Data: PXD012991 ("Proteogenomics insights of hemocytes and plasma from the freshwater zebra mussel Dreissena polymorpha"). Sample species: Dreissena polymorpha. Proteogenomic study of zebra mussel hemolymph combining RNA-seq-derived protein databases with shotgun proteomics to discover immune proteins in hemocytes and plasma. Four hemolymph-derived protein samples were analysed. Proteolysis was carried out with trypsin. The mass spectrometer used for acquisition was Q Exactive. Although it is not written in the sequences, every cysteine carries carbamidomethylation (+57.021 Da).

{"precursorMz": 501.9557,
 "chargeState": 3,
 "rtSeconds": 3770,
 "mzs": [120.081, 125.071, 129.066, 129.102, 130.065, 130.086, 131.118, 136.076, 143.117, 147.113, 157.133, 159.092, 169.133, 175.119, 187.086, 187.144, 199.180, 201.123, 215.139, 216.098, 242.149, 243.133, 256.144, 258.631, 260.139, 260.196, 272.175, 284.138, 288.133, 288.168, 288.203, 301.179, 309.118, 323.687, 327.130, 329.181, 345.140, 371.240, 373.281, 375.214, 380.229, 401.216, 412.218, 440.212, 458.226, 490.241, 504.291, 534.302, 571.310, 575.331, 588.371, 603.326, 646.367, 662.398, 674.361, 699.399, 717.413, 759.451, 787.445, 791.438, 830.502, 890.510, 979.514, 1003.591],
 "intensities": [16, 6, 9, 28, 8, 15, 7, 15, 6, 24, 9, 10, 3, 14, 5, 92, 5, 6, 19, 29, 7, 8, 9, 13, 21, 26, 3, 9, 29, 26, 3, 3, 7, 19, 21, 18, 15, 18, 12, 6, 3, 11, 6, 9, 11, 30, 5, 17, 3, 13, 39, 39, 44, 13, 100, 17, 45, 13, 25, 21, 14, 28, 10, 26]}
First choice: AFRDLALESQILK
Chance of being right: 99%
Alternatives: none
PTMs: none | Chemical formula: C68H114N18O20 | Calculated monoisotopic mass: 1502.8457 Da | Mass error: -0.3 ppm | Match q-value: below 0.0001 | Measured neutral mass: 1502.845 Da | Stretches of unproven order: A1-R3, S9-Q10
Fragment matches:
120.081 → imm F
129.102 → y1-H2O
130.086 → y1-NH3
147.113 → y1
187.144 → y3++
216.098 → SQ internal
242.149 → QI internal
243.133 → LE internal
260.196 → y2
327.130 → ESQ-H2O internal
329.181 → SQI internal
345.140 → ESQ internal
373.281 → y3
375.214 → b3
458.226 → LESQ internal
490.241 → b4
575.331 → a5
588.371 → y5
603.326 → b5
646.367 → a6
674.361 → b6
699.399 → y6-H2O
717.413 → y6
759.451 → a7
787.445 → b7
830.502 → y7
Further peaks fit a co-eluting peptide: TLTWLVEKYPVR (3+), giving y1 175.119, b2 215.139, y3 371.240, y4 534.302, y5 662.398, y6 791.438, y7 890.510, y8 1003.591